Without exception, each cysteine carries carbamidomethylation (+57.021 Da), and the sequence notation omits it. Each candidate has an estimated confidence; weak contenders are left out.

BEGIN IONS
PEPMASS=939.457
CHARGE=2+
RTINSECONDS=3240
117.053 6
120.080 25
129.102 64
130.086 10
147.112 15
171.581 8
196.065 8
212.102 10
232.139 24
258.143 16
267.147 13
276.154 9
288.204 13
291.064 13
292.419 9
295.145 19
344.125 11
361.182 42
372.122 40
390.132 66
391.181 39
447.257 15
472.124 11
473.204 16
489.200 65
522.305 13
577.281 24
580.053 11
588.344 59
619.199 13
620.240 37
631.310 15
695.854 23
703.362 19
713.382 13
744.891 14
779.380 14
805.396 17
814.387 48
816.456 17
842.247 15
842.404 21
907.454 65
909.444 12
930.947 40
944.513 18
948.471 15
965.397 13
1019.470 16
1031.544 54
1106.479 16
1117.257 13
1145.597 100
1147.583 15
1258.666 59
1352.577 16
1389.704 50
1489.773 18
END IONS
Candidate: (+43.01)-CSVVMINSQLDKVEGR, very likely, 90%
Mods: carbamylation on the N-terminus | Explained intensity: 34% | Bond coverage: 11 of 15 | Protein match: Acyl-coenzyme A thioesterase THEM4 (THEM4, Q5T1C6) | Residues: 191-206 | Taxon: Homo sapiens | Observed mass: 1876.899 Da | Residues the ladder does not order: C1-V3, K12-V13, G15-R16
Fragment matches: 232.139 is y2 | 361.182 is y3 | 588.344 is y5 | 703.362 is y6 | 816.456 is y7 | 944.513 is y8 | 1031.544 is y9 | 1145.597 is y10 | 1258.666 is y11 | 1389.704 is y12 | 744.891 is y13^2 | 930.947 is precursor-NH3^2

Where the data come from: Organism(s): Homo sapiens. Fragment ions were generated by HCD.